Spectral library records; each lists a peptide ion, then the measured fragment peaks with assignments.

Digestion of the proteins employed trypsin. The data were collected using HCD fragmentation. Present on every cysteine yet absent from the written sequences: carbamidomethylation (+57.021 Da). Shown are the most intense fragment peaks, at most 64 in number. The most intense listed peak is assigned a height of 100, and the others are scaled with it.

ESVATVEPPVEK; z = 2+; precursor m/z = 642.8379
141.101	6	?
147.113	6	y1
169.097	40	int(SV-H2O)
171.076	3	?
173.128	3	?
175.118	8	?
181.061	3	?
187.107	23	int(SV)
195.075	3	?
199.071	19	b2-H2O
217.081	5	b2
217.222	4	?
240.098	3	?
243.633	3	?
254.151	4	?
258.145	6	y2-H2O
270.145	5	?
274.234	3	?
294.182	5	int(PPV)
298.140	24	b3-H2O
306.941	4	?
316.149	6	b3
336.819	4	?
371.199	4	?
423.229	8	?
441.233	7	y8-NH3++
452.215	17	?
472.277	7	y4
525.593	4	?
528.201	9	?
532.248	5	?
535.762	40	?
569.330	100	y5
596.238	5	?
608.495	5	?
660.308	8	?
680.362	23	y6-H2O
698.375	9	y6
789.343	31	?
797.438	8	y7
898.493	9	y8
902.433	29	?
969.516	16	y9
970.535	15	?
973.465	19	?
979.508	6	?
1070.520	20	?
ID confidence: 99%

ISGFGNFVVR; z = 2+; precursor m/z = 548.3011
141.102	3	?
143.117	3	?
147.112	4	?
157.133	4	?
158.092	8	y1-NH3
169.097	5	?
171.149	10	int(VV-CO)
173.128	24	a2
175.119	34	y1
177.102	9	int(GF-CO)
183.113	4	b2-H2O
183.149	11	?
186.087	2	?
199.144	5	int(VV)
201.123	22	b2
205.096	2	int(GF)
211.144	4	?
233.165	3	?
240.134	12	b3-H2O
249.159	5	?
258.144	3	b3
270.180	4	?
271.179	3	?
274.187	3	y2
280.165	2	?
288.202	2	?
291.424	2	?
298.178	2	?
319.142	3	int(FGN)
325.651	2	?
357.169	3	?
357.249	10	?
359.239	21	?
370.177	3	?
373.191	3	?
373.255	8	y3
377.217	3	?
384.638	2	?
409.208	3	?
413.130	2	?
440.247	3	?
474.268	17	?
476.182	3	?
489.213	3	?
498.976	3	?
506.988	3	?
520.326	9	y4
587.284	3	?
589.293	52	?
627.313	3	?
634.271	3	?
634.370	14	y5
691.388	48	y6
702.376	25	?
704.371	3	?
713.415	4	?
757.354	4	?
838.460	20	y7
865.443	14	?
895.478	69	y8
912.446	9	?
964.519	7	?
982.509	100	y9
993.488	5	?
ID confidence: 99%

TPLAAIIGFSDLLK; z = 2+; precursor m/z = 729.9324
147.112	25	y1
157.133	6	int(LA-CO)
171.113	41	a2
175.119	9	?
183.149	32	int(PL-CO)
185.129	27	int(LA)
187.107	5	?
187.145	5	?
199.107	39	b2
201.124	9	?
211.144	24	int(PL)
220.147	4	?
228.134	6	?
228.477	5	?
229.118	12	?
256.166	12	int(LAA)
260.196	26	y2
282.181	40	int(PLA)
291.738	6	?
294.182	22	b3-H2O
312.191	57	b3
325.221	5	?
333.157	6	?
342.203	8	?
353.219	37	int(PLAA)
355.235	7	a4
365.220	7	b4-H2O
369.250	10	int(LAAI)
373.283	12	y3
383.228	40	b4
385.672	6	?
413.238	9	?
435.236	10	?
436.255	24	b5-H2O
454.266	56	b5
471.187	13	?
520.243	30	?
539.352	9	a6
549.340	8	b6-H2O
567.351	21	b6
575.342	10	y5
588.306	7	?
633.322	21	?
723.410	9	?
779.432	85	y7
892.515	100	y8
894.502	8	?
948.478	23	?
996.537	9	?
1005.593	45	y9
1047.543	9	?
1076.632	47	y10
1147.683	60	y11
1260.759	22	y12
1261.761	33	y12 M+1
ID confidence: 99%